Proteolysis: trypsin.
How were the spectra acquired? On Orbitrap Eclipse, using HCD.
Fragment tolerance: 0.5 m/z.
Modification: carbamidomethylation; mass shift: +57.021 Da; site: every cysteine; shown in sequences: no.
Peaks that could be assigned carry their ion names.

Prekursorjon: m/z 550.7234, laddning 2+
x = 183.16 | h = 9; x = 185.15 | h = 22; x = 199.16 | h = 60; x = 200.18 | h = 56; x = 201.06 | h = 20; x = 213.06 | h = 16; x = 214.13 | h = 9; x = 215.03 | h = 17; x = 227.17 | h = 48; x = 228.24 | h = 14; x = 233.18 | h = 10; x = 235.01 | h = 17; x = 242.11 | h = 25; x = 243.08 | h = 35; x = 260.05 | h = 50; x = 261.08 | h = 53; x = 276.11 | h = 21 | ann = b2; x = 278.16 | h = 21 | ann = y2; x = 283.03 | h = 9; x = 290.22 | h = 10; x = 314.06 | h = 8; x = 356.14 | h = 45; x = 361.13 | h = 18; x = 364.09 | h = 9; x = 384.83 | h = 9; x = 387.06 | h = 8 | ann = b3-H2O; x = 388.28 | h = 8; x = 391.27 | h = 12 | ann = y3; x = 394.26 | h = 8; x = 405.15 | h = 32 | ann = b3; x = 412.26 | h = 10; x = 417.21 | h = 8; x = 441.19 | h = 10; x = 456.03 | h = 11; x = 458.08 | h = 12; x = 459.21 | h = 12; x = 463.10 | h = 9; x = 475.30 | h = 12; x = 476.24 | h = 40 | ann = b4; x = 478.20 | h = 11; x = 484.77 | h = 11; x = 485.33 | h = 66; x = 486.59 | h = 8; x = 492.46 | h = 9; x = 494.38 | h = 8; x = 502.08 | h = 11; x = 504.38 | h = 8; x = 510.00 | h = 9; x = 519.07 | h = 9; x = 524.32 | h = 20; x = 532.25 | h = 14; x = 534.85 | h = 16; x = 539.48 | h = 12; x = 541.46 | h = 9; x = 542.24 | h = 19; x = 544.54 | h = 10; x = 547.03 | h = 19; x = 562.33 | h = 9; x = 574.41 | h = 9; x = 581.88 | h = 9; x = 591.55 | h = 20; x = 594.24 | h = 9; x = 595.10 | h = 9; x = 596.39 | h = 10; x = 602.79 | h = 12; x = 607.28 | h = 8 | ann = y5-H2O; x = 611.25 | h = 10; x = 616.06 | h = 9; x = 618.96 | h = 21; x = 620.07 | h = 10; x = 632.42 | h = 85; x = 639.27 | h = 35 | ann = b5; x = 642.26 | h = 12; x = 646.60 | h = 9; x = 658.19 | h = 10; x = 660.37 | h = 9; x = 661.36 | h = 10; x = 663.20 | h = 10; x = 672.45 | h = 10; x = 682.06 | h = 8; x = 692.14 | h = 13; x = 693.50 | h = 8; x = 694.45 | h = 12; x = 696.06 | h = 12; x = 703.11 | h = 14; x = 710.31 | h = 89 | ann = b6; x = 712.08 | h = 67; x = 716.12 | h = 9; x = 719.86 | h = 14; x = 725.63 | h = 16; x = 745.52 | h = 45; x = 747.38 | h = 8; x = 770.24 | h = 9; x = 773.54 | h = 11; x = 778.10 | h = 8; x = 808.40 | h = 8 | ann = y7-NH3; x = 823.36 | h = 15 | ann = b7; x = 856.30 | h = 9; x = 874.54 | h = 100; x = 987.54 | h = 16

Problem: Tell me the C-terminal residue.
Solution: Methionine, M.

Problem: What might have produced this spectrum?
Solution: DCEAYALQM
Confidence: firm